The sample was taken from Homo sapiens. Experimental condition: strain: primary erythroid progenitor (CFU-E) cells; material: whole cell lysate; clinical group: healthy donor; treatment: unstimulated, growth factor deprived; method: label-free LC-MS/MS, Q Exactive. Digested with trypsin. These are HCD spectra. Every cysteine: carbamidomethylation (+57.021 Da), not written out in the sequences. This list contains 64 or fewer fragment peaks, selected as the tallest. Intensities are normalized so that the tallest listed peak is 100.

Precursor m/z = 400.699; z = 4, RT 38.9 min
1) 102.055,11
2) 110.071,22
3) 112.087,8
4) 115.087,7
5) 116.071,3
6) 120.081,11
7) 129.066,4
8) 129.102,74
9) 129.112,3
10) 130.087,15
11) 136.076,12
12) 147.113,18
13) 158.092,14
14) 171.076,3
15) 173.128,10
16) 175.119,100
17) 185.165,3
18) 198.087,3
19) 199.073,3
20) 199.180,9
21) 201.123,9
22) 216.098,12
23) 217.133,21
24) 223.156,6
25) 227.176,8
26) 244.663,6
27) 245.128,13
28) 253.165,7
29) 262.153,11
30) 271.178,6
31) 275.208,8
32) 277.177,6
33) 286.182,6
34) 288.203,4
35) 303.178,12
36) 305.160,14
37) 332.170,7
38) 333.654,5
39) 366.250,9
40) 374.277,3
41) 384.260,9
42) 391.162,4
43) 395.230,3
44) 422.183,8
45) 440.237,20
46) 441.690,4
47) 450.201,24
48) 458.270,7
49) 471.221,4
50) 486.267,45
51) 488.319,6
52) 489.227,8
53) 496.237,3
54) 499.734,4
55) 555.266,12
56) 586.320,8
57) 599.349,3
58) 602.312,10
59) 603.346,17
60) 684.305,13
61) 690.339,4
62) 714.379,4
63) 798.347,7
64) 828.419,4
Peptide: SKDASLVTNEDHQR (confident)
Modified residues: none; Chemical formula: C64H106N22O26; Backbone bonds with an ion: 9 of 13; Measured neutral mass: 1598.767 Da
Annotation:
175.119,y1
303.178,y2
440.237,y3
555.266,y4
684.305,y5
798.347,y6
450.201,y7^2+
499.734,y8^2+
489.227,b5
602.312,b6
158.092,y1-17
333.654,y5-18^2+
391.162,y6-17^2+
441.690,y7-17^2+
471.221,b5-18
102.055,E immonium
110.071,H immonium
112.087,R-17 immonium
129.112,R immonium